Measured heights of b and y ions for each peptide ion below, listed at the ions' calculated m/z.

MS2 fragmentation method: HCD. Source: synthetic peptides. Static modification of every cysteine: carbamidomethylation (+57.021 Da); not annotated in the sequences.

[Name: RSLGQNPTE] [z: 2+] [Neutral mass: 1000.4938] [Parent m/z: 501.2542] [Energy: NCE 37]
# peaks
148.060/0.100 = y1
244.140/0.020 = b2
249.108/0.110 = y2
271.656/0.010 = b5 2+
328.677/0.020 = b6 2+
346.161/0.180 = y3
357.224/0.090 = b3
414.246/0.090 = b4
542.305/0.360 = b5
656.347/1.000 = b6
854.448/0.030 = b8

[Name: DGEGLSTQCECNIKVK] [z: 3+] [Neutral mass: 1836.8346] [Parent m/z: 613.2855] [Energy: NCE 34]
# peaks
147.113/1.000 = y1
173.056/0.550 = b2
246.181/0.460 = y2
302.098/0.260 = b3
359.120/0.170 = b4
374.276/0.480 = y3
381.221/0.070 = y6 2+
487.360/0.060 = y4
525.757/0.150 = y8 2+
589.786/0.120 = y9 2+
601.403/0.080 = y5
640.310/0.350 = y10 2+
683.826/0.470 = y11 2+
740.368/0.120 = y12 2+
761.434/0.300 = y6
768.879/0.260 = y13 2+
890.476/0.290 = y7
1050.507/0.520 = y8
1178.566/0.110 = y9

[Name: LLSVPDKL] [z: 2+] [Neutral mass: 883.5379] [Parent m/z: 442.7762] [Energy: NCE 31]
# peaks
132.102/0.040 = y1
227.175/0.200 = b2
236.642/0.020 = y4 2+
260.197/0.240 = y2
314.207/0.060 = b3
375.224/0.070 = y3
472.277/1.000 = y4
571.345/0.060 = y5
658.377/0.270 = y6
753.451/0.020 = b7
771.461/0.100 = y7

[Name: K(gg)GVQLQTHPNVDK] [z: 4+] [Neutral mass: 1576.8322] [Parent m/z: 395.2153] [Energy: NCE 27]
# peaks
147.113/0.400 = y1
262.140/0.220 = y2
264.150/0.040 = b4 2+
286.656/0.100 = y5 2+
300.167/0.780 = b2
355.185/0.070 = y6 2+
361.208/0.050 = y3
399.235/0.660 = b3
405.709/0.210 = y7 2+
469.738/0.110 = y8 2+
475.251/0.070 = y4
526.280/0.560 = y9 2+
527.294/0.280 = b4
572.304/1.000 = y5
590.309/0.220 = y10 2+
709.363/0.220 = y6
810.410/0.300 = y7
938.469/0.110 = y8

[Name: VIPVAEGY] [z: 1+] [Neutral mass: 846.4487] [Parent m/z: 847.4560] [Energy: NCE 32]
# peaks
182.081/0.080 = y1
213.160/0.170 = b2
239.103/0.280 = y2
310.213/0.160 = b3
368.145/0.060 = y3
409.281/0.030 = b4
439.182/0.180 = y4
480.318/0.050 = b5
538.251/0.040 = y5
609.361/0.030 = b6
635.304/1.000 = y6
666.382/0.010 = b7
748.388/0.020 = y7

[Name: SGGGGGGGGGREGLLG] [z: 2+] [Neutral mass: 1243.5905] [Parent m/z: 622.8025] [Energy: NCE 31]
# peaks
145.061/0.300 = b2
189.123/0.770 = y2
202.082/0.320 = b3
259.104/0.330 = b4
316.125/0.210 = b5
373.147/0.140 = b6
472.202/0.270 = b13 2+
528.745/0.370 = b14 2+
550.776/0.040 = y14 2+
579.286/0.060 = y15 2+
585.286/0.060 = b15 2+
644.373/0.070 = y6
701.394/0.240 = y7
757.334/0.070 = b11
758.416/0.520 = y8
815.437/0.770 = y9
872.458/0.980 = y10
886.376/0.090 = b12
929.480/1.000 = y11
943.398/0.310 = b13
986.501/0.710 = y12
1043.523/0.230 = y13
1056.482/0.780 = b14
1100.544/0.130 = y14

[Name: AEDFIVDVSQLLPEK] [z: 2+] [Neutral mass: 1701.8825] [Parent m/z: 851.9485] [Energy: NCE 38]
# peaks
147.113/0.130 = y1
201.087/0.350 = b2
276.155/0.110 = y2
316.114/0.930 = b3
373.208/1.000 = y3
463.182/0.150 = b4
486.292/0.220 = y4
576.266/0.060 = b5
599.376/0.050 = y5
727.435/0.030 = y6
790.362/0.020 = b7
814.467/0.080 = y7
913.535/0.040 = y8
1028.562/0.090 = y9
1127.631/0.130 = y10
1240.715/0.030 = y11

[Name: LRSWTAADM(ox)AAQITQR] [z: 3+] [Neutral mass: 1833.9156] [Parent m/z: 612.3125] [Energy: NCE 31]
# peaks
175.119/0.190 = y1
270.192/0.040 = b2
303.178/0.120 = y2
323.188/0.030 = y5 2+
357.224/0.020 = b3
358.198/0.030 = b6 2+
358.706/0.030 = y6 2+
393.716/0.040 = b7 2+
394.225/0.020 = y7 2+
404.225/0.590 = y3
451.230/0.220 = b8 2+
467.742/0.040 = y8 2+
517.309/0.600 = y4
524.748/0.310 = b9 2+
525.256/0.200 = y9 2+
543.304/0.080 = b4
560.266/0.090 = b10 2+
560.774/0.070 = y10 2+
595.785/0.030 = b11 2+
596.293/0.020 = y11 2+
644.352/0.170 = b5
645.368/1.000 = y5
659.814/0.010 = b12 2+
715.389/0.300 = b6
716.405/0.770 = y6
786.426/0.230 = b7
787.442/0.480 = y7
901.453/0.410 = b8
934.477/0.030 = y8
1048.488/0.080 = b9
1049.504/0.080 = y9
1119.525/0.050 = b10
1120.542/0.040 = y10
1190.562/0.050 = b11
1191.579/0.040 = y11
1318.621/0.030 = b12

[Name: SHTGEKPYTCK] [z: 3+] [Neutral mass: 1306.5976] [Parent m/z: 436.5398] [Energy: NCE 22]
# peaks
147.113/0.020 = y1
225.098/0.440 = b2
320.656/0.030 = b6 2+
326.146/0.070 = b3
334.657/0.430 = y5 2+
369.182/0.030 = b7 2+
398.705/0.030 = y6 2+
408.191/0.060 = y3
491.737/0.180 = y8 2+
512.210/0.130 = b5
542.261/1.000 = y9 2+
571.254/0.050 = y4
581.253/0.020 = b10 2+
640.305/0.080 = b6
668.307/0.230 = y5

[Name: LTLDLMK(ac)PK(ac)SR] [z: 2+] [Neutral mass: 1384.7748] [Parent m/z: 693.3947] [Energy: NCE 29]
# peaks
175.119/0.020 = y1
215.139/0.200 = b2
262.151/0.040 = y2
328.223/0.010 = b3
350.211/0.020 = y5 2+
415.731/0.030 = y6 2+
432.257/0.020 = y3
443.250/0.220 = b4
472.273/0.050 = y7 2+
529.309/1.000 = y4
556.334/0.040 = b5
586.329/0.040 = y9 2+
636.853/0.010 = y10 2+
687.375/0.030 = b6
699.415/0.510 = y5
830.455/0.610 = y6
857.480/0.030 = b7
943.539/0.250 = y7
1058.566/0.380 = y8
1171.650/0.180 = y9
1272.698/0.030 = y10

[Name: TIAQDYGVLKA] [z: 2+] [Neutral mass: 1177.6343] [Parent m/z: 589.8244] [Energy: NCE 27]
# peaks
215.139/0.440 = b2
218.150/0.100 = y2
286.176/0.090 = b3
331.234/0.080 = y3
414.235/0.030 = b4
447.240/0.020 = y8 2+
482.759/0.050 = y9 2+
487.324/0.050 = y5
539.301/0.050 = y10 2+
650.387/0.130 = y6
765.414/0.170 = y7
893.473/0.170 = y8
964.510/1.000 = y9